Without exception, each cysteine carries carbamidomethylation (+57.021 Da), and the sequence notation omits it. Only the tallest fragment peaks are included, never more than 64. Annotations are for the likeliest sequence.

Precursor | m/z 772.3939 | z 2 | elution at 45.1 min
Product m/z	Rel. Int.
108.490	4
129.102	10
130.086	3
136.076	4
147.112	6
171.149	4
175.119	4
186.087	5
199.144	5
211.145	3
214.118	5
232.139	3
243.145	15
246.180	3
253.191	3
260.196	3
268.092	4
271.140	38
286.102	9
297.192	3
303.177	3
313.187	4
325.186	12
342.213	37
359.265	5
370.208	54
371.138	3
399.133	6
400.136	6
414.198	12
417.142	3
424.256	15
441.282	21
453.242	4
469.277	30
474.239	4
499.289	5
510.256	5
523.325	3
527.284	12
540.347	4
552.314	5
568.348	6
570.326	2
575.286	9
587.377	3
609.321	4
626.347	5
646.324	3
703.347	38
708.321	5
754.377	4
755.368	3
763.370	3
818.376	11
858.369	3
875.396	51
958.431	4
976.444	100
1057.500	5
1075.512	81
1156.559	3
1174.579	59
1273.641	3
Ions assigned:
175.119  y1
232.139  y2
303.177  y3
474.239  y5
575.286  y6
646.324  y7
703.347  y8
818.376  y9
875.396  y10
976.444  y11
1075.512  y12
1174.579  y13
1273.641  y14
214.118  b3
271.140  b4
370.208  b5
469.277  b6
568.348  b7
858.369  y10-NH3
958.431  y11-H2O
1057.500  y12-H2O
1156.559  y13-H2O
129.102  a2
243.145  a4
342.213  a5
441.282  a6
540.347  a7
171.149  VV-CO internal
186.087  NA internal
199.144  VV internal
313.187  GGVV internal
Top hit: VGGGVVVTGDGATGNAGR 99%
Mods: none; Calculated monoisotopic mass: 1542.7750 Da; Error: -1.2 ppm; Bond coverage: 14 of 17; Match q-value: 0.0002; Protein match: Putative lipoprotein (PBR_1964, D8DWD4); Residues: 229-246; Precursor neutral mass: 1542.773 Da; Residues the ladder does not order: V1-G3, G14-N15

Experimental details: Sample from Segatella baroniae B14. Recorded for this sample: strain: B14; material: cells; medium: M2-B. Digestion of the proteins employed trypsin. Precursors were fragmented using HCD; instrument: Q Exactive HF.